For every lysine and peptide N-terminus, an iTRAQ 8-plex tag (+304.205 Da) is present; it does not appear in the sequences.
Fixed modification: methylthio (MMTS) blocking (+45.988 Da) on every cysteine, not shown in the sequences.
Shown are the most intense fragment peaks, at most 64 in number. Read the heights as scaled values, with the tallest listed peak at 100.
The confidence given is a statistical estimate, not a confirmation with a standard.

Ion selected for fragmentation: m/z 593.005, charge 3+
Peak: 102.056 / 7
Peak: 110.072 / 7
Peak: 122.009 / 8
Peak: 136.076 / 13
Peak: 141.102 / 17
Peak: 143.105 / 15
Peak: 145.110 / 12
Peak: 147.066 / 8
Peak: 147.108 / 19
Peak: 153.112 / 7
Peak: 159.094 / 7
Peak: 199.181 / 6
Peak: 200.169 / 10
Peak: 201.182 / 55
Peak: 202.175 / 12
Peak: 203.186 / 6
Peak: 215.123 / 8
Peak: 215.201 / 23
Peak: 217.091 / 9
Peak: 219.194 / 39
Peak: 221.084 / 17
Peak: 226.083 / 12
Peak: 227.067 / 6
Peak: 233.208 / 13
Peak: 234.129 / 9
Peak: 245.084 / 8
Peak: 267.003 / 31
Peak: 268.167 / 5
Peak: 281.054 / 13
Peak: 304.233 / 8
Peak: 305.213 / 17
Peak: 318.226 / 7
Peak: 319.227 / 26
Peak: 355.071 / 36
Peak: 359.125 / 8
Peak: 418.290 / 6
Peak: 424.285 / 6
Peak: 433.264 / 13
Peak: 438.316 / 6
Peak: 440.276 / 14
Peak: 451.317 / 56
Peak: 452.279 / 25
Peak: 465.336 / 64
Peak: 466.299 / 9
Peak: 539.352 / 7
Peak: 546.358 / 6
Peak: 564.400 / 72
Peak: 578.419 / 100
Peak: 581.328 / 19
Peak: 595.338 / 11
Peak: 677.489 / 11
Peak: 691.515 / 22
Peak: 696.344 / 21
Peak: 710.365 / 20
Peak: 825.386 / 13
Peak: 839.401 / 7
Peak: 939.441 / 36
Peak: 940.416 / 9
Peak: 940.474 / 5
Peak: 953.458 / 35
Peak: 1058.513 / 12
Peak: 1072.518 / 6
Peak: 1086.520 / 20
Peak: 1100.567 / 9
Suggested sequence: EEDFQFILK
Chance of being right: 95%
Chemical formula: C69[13C]14H129N17[15N]2O23 | Monoisotopic mass: 1775.9919 Da | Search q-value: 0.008 | Stretches of unproven order: E1-F4
Fragment annotation: 102.056: imm. E | 305.213: cleaved tag | 451.317: y1 | 564.400: y2 | 677.489: y3 | 825.386: b4 | 953.458: b5

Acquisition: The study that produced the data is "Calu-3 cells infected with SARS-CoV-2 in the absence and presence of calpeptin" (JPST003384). Origin (species): Homo sapiens. Sample details: strain: Calu-3; material: cells. Proteins were cut into peptides with trypsin. Data were collected on TripleTOF 5600.